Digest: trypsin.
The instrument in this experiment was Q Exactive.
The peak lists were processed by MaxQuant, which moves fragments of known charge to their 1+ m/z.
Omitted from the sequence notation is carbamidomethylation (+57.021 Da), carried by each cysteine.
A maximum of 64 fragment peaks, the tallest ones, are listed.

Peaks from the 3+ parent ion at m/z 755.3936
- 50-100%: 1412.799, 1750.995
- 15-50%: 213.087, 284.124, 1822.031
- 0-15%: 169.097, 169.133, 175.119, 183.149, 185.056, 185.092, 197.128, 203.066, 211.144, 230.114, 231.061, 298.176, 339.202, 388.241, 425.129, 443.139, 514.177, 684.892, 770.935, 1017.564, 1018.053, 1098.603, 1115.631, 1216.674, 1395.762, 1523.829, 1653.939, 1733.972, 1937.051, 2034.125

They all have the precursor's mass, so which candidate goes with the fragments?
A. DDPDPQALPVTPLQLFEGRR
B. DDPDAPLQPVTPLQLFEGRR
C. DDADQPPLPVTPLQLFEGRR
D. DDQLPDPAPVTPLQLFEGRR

The answer is B, DDPDAPLQPVTPLQLFEGRR. b and y ions matched: 11 for A, 15 for B, 8 for C and 8 for D.

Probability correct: 0.99
Identified fragments: {"y1": 175.119, "y3": 388.241, "y9": 1115.631, "y10": 1216.674, "y12": 1412.799, "y13(2+)": 770.935, "y14": 1653.939, "y15": 1750.995, "y16": 1822.031, "y17": 1937.051, "y18": 2034.125, "y18(2+)": 1017.564, "b2": 231.061, "b4": 443.139, "b5": 514.177, "y9-NH3": 1098.603, "y12-NH3": 1395.762, "y13-NH3": 1523.829, "y15-NH3": 1733.972, "b4-H2O": 425.129, "a2": 203.066, "int AP": 169.097, "int PV-CO": 169.133, "int PL-CO": 183.149, "int DP-CO": 185.092, "int PV": 197.128, "int PL": 211.144, "int DP": 213.087, "int PDA": 284.124, "int PVT": 298.176, "int PLQ": 339.202}